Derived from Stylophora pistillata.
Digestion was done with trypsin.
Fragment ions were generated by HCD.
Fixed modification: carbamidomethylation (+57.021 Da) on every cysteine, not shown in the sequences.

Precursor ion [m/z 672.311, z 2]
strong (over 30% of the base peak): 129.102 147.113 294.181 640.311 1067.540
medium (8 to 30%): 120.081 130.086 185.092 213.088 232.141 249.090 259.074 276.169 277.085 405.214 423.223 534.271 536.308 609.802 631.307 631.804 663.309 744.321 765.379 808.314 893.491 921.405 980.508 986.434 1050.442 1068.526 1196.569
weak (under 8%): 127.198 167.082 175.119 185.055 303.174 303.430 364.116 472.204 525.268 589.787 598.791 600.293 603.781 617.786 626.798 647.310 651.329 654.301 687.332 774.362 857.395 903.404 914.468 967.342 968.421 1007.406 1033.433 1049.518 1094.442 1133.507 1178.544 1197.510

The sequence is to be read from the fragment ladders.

The precursor at m/z 672.311 with charge 2+ has a neutral mass of 1342.607 Da.

Beginning at water plus a proton (19.018), read the y ions from the C-terminus:
y1 147.113: +128.095 = K
y2 294.181: +147.068 = F
y3 423.223: +129.042 = E
y4 536.308: +113.085 = L/I
y5 651.329: +115.021 = D
y6 765.379: +114.050 = N
y8 980.508: +215.129 = perhaps K + S (order unknown)
y9 1067.540: +87.032 = S
y10 1196.569: +129.029 = E
Last y ion to whole peptide (MH+): 147.05 = M(+15.99)

Starting from a proton (1.007), the b series reads from the N-terminus:
b2 277.085: +276.078 = perhaps E + M(+15.99) (order unknown)
b3 364.116: +87.031 = S
b 808.314: +444.198 = a gap of unknown composition
b 921.405: +113.091 = L/I
b 1050.442: +129.037 = E
b 1197.510: +147.068 = F
Mass difference, last b ion to MH+ minus H2O: 128.09 = K

Combined: M(ox)ES(215.129 Da)NDLEFK. These steps give only the mass of each gap. Leu and Ile weigh the same, so both are written L.

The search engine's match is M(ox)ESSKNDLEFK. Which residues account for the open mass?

215.129 = SK (calculated 215.127)
The whole peptide comes to 1342.607 Da, against 1342.607 measured.

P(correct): 99%
Peak annotations: 120.081 imm F; 129.102 y1-H2O; 130.086 y1-NH3; 147.113 y1; 213.088 b2-CH4SO; 249.090 a2; 259.074 b2-H2O; 276.169 y2-H2O; 277.085 b2; 294.181 y2; 364.116 b3; 405.214 y3-H2O; 423.223 y3; 472.204 int NDLE; 525.268 y9-H2O^2; 534.271 y9^2; 536.308 y4; 589.787 y10-H2O^2; 598.791 y10^2; 640.311 precursor-CH4SO^2; 651.329 y5; 663.309 precursor-H2O^2; 765.379 y6; 808.314 b7; 857.395 b8-CH4SO; 921.405 b8; 980.508 y8; 1049.518 y9-H2O; 1050.442 b9; 1067.540 y9; 1133.507 b10-CH4SO; 1196.569 y10; 1197.510 b10